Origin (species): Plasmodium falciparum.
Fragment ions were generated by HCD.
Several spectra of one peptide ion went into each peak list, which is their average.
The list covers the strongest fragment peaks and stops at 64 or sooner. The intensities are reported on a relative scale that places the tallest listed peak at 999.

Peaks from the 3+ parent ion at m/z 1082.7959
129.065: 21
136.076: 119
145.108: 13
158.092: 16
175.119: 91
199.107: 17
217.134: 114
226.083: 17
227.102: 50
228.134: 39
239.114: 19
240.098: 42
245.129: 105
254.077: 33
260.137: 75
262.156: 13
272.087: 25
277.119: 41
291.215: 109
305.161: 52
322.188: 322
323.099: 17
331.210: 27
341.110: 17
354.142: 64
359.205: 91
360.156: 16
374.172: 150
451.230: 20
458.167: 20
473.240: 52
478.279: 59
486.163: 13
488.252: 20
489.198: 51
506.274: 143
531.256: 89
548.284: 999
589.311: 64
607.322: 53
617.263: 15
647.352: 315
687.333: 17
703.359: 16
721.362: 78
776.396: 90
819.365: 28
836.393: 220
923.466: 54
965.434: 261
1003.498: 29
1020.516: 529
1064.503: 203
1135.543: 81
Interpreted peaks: 136.076 -> immonium Y; 145.108 -> cleaved tag; 158.092 -> y1-NH3; 175.119 -> y1; 199.107 -> internal PE-CO; 217.134 -> internal PF-CO; 227.102 -> internal PE; 228.134 -> internal VQ; 245.129 -> internal PF; 260.137 -> b1; 277.119 -> internal FE; 305.161 -> y2-NH3; 322.188 -> y2; 331.210 -> a2; 359.205 -> b2; 360.156 -> internal DPF; 374.172 -> internal PFE; 451.230 -> y3; 473.240 -> internal PFEV; 478.279 -> a3; 489.198 -> internal DPFE; 506.274 -> b3; 531.256 -> y4-NH3; 548.284 -> y4; 589.311 -> b4-H2O; 607.322 -> b4; 647.352 -> y5; 687.333 -> y11-H2O^2; 703.359 -> b5-H2O; 721.362 -> b5; 776.396 -> y6; 819.365 -> b6-NH3; 836.393 -> b6; 923.466 -> y7; 965.434 -> b7; 1003.498 -> y8-NH3; 1020.516 -> y8; 1064.503 -> b8; 1135.543 -> y9
Proposed peptide: [+144.1021]-DVFTNDEVC[+57.0215]SDS[+79.9663]YVQQDPFEVPEFR
Assignment confidence: toss-up
Also possible: [+144.1021]-DVFTNDEVC[+57.0215]S[+79.9663]DSYVQQDPFEVPEFR (toss-up); [+144.1021]-DVFTNDEVC[+57.0215]SDSY[+79.9663]VQQDPFEVPEFR (long shot)
Protein's organism: Plasmodium falciparum